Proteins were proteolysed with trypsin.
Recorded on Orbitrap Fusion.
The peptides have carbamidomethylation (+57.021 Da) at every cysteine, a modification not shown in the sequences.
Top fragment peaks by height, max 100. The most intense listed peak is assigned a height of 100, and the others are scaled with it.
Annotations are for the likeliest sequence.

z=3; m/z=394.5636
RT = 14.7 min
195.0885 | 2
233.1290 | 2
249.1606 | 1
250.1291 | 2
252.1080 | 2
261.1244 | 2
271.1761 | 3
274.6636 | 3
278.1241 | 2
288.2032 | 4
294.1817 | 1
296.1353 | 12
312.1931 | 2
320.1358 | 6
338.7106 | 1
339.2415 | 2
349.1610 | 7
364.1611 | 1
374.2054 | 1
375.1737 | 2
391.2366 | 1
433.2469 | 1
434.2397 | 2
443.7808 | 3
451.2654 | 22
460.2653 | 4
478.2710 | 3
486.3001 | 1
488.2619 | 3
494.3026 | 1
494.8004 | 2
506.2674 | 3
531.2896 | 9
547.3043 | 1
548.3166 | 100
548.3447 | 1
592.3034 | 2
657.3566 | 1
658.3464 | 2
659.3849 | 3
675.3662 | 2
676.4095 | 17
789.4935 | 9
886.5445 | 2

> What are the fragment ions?
288.2032 y2 | 451.2654 y3 | 548.3166 y4 | 274.6636 y4^2 | 676.4095 y5 | 338.7106 y5^2 | 789.4935 y6 | 886.5445 y7 | 443.7808 y7^2 | 494.3026 y8^2 | 195.0885 b2 | 296.1353 b3 | 506.2674 b5 | 271.1761 y2-NH3 | 434.2397 y3-NH3 | 531.2896 y4-NH3 | 659.3849 y5-NH3 | 278.1241 b3-H2O | 375.1737 b4-H2O | 488.2619 b5-H2O | 233.1290 int PY-CO | 261.1244 int PY | 294.1817 int TPI-H2O | 312.1931 int TPI | 339.2415 int PIK | 374.2054 int PYL

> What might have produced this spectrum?
GHTPIKPYLR - 99%